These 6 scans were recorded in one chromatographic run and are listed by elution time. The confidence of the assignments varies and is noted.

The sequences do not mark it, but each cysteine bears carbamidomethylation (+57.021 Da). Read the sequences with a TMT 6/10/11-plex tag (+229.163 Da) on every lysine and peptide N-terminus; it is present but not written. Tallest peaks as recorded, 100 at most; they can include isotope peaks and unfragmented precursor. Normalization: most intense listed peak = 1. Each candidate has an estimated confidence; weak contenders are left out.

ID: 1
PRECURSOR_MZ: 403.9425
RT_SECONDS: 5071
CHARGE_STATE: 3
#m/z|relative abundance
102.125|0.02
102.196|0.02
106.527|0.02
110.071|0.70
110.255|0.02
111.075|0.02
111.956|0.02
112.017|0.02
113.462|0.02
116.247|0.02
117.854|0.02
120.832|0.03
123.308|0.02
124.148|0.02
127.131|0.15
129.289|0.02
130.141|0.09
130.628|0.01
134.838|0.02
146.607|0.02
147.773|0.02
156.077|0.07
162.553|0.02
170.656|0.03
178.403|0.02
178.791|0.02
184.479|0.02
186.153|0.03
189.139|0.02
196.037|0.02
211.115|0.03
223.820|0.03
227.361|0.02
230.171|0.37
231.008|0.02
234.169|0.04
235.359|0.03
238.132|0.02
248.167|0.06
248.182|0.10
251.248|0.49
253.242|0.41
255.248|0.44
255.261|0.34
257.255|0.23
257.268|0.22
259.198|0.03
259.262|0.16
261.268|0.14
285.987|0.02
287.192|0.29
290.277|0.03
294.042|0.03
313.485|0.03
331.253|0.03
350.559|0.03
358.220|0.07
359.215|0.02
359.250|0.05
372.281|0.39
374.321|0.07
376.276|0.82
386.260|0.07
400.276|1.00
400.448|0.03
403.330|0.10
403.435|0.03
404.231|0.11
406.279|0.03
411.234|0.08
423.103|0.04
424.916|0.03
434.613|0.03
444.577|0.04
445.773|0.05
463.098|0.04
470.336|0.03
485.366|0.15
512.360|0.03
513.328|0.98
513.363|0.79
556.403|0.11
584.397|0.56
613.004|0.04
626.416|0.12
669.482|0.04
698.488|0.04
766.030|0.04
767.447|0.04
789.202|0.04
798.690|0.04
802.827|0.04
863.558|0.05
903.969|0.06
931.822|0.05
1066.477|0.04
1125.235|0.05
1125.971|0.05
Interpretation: GIIALHK, 0.70
Assigned peaks: {"110.071": "immonium H", "111.075": "immonium H+i", "127.131": "tag reporter", "130.141": "tag reporter", "230.171": "cleaved tag", "259.198": "a1", "287.192": "b1", "359.250": "y1-NH3", "372.281": "a2", "376.276": "y1", "400.276": "b2", "485.366": "a3", "513.363": "b3", "556.403": "a4", "584.397": "b4", "626.416": "y3"}

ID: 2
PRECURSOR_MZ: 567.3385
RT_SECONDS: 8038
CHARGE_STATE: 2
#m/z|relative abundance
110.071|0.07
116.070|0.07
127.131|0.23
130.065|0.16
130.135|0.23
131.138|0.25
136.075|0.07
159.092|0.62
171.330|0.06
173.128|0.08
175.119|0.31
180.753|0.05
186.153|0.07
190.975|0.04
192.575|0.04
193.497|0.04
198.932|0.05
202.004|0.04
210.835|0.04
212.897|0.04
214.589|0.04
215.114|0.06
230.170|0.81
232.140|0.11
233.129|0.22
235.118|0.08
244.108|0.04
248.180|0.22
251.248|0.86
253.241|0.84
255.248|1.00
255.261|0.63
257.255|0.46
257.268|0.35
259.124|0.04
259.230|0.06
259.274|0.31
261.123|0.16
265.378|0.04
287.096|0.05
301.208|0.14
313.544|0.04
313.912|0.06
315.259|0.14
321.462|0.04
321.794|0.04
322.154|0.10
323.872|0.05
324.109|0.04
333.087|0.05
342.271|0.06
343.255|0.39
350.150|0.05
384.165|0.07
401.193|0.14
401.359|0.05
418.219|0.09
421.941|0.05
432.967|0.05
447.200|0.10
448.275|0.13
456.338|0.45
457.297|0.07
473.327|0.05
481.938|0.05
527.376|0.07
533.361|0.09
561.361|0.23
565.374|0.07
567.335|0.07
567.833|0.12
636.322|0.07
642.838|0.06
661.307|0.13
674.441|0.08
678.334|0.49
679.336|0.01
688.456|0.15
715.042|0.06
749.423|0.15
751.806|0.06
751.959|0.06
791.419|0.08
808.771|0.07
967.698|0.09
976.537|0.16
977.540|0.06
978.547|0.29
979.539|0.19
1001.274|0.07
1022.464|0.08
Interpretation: LLPYWGR, 0.60
Assigned peaks: {"127.131": "tag reporter", "130.135": "tag reporter", "131.138": "tag reporter", "136.075": "immonium Y", "159.092": "immonium W", "175.119": "y1", "215.114": "y2-NH3", "230.170": "cleaved tag", "232.140": "y2", "315.259": "a1", "343.255": "b1", "401.193": "y3-NH3", "418.219": "y3", "447.200": "int PYW", "456.338": "b2", "567.335": "p(2+)", "661.307": "y5-NH3", "678.334": "y5", "679.336": "y5+i", "791.419": "y6"}

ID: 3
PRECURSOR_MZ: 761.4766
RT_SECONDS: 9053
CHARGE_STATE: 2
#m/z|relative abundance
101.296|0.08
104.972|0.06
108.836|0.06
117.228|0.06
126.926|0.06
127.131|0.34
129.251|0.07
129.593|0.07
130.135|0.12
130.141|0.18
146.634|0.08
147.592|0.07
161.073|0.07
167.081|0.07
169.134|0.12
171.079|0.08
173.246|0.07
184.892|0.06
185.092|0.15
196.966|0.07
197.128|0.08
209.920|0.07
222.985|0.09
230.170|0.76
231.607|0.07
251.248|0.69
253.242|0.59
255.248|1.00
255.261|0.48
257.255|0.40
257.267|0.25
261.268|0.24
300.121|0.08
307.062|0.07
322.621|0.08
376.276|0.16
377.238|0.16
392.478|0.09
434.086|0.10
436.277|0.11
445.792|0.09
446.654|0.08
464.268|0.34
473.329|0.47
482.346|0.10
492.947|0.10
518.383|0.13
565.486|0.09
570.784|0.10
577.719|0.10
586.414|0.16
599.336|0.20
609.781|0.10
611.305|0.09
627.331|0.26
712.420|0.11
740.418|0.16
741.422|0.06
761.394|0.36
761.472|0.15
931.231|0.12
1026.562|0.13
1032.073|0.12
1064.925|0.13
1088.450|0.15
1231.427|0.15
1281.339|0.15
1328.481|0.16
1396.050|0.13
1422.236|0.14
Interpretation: FSYLPVLPK, 0.90
Assigned peaks: {"127.131": "tag reporter", "130.135": "tag reporter", "130.141": "tag reporter", "230.170": "cleaved tag", "376.276": "y1", "377.238": "b1", "436.277": "a2", "464.268": "b2", "473.329": "y2", "586.414": "y3", "599.336": "a3", "627.331": "b3", "712.420": "a4", "740.418": "b4", "741.422": "b4+i", "761.472": "p(2+)"}

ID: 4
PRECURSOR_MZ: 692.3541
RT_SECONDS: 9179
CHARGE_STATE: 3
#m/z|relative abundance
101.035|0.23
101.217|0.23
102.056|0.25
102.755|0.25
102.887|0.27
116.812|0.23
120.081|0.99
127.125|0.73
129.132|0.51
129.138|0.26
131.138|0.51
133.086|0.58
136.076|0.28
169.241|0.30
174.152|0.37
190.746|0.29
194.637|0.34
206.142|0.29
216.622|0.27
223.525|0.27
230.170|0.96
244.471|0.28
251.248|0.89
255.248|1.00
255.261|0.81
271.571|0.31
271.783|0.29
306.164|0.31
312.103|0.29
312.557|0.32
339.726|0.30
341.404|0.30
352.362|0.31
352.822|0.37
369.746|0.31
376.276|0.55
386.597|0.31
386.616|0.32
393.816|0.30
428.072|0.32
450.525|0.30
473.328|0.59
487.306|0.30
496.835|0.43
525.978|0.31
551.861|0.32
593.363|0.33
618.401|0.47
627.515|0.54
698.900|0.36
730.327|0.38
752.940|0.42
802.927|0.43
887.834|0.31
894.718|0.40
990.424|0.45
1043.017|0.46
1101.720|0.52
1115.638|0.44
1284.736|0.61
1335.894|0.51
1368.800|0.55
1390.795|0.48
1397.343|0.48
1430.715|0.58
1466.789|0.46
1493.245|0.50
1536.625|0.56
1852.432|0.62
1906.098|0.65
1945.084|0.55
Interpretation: unassigned

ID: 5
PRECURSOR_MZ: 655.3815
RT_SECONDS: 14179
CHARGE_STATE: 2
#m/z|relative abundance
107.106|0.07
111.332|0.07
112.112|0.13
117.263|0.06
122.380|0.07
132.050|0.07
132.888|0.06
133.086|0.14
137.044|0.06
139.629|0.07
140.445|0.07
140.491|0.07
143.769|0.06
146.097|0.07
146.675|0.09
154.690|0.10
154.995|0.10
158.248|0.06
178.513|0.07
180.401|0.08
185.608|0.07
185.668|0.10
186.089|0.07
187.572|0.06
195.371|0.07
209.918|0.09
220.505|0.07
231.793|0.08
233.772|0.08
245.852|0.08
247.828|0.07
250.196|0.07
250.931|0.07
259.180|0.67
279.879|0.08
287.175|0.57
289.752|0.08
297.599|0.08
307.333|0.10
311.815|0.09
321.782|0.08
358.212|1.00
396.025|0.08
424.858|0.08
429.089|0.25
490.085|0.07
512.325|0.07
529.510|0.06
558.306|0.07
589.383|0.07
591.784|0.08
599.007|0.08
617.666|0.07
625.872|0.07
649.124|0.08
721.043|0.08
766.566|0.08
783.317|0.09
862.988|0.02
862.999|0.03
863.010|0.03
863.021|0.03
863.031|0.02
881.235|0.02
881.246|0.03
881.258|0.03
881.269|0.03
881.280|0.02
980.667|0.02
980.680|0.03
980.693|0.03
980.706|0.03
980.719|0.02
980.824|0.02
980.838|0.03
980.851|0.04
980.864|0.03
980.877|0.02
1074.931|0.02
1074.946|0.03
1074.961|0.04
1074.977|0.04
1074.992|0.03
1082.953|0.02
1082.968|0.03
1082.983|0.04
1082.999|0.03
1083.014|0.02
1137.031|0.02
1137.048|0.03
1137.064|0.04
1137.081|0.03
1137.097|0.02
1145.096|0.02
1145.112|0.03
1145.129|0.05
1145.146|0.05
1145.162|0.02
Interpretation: unidentified

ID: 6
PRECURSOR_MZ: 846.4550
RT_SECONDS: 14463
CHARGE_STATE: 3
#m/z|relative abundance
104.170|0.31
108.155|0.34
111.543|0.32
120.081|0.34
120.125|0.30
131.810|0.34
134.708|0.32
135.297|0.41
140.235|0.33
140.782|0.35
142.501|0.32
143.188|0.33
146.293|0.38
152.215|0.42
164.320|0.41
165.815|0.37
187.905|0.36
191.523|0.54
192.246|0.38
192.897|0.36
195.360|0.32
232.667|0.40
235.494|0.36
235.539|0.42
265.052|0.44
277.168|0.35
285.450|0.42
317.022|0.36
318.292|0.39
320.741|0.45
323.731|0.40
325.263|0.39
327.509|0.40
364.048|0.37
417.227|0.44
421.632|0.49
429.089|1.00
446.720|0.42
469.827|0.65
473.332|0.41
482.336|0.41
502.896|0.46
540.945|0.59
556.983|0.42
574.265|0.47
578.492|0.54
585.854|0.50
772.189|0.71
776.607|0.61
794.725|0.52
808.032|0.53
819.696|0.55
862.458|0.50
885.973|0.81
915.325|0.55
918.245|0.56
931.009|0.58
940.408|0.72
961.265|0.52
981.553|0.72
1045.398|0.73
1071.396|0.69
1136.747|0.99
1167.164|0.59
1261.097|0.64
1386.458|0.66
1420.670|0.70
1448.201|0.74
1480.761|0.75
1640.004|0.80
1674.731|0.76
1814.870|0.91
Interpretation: no confident match

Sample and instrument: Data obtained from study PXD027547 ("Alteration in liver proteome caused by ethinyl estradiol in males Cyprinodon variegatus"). Organism: Cyprinodon variegatus. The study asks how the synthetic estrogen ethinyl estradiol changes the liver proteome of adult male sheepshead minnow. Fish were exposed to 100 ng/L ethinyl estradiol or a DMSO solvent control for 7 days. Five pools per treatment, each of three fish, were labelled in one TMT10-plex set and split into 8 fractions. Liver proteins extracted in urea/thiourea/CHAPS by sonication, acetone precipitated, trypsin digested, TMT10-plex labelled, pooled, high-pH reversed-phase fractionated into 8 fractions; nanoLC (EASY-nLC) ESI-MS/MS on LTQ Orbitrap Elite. The sample: run type: fraction series; material: liver; sex: male; TMT mix: 5 ethinyl estradiol 100 ng/L pools and 5 solvent control (DMSO) pools; time: 7 days exposure. Proteolysis was carried out with trypsin. Instrument used: LTQ Orbitrap Elite.